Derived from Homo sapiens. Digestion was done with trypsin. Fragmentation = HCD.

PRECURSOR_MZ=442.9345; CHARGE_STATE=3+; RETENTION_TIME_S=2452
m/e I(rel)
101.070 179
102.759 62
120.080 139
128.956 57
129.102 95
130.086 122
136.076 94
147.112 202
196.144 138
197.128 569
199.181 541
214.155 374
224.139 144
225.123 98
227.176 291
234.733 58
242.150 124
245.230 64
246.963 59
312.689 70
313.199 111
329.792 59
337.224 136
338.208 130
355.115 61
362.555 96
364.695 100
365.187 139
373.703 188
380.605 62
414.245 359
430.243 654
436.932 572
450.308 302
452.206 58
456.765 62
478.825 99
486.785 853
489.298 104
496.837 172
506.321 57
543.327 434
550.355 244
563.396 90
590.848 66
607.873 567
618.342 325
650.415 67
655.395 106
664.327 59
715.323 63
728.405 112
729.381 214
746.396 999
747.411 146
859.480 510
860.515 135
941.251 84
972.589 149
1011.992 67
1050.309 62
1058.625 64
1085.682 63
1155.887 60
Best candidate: QLLLIQERWK
Conf.: 0.99
Competing matches: n/a
PTMs: none | Monoisotopic mass: 1325.7820 Da | Taxon: Homo sapiens | Order not shown by the fragments: Q1-L2, R8-W9
Explained peaks:
a1 101.070
y1-H2O 129.102
y1-NH3 130.086
y1 147.112
internal-LL-CO 199.181
a2 214.155
b2-H2O 224.139
b2-NH3 225.123
internal-LL 227.176
b2 242.150
b3-H2O 337.224
b3-NH3 338.208
y8+++ 362.555
y5-H2O++ 364.695
y5-NH3++ 365.187
y5++ 373.703
y6++ 430.243
p-H2O+++ 436.932
b4-H2O 450.308
y7++ 486.785
y3 489.298
y8++ 543.327
b5-H2O 563.396
b9++ 590.848
y4 618.342
y5-NH3 729.381
y5 746.396
y6 859.480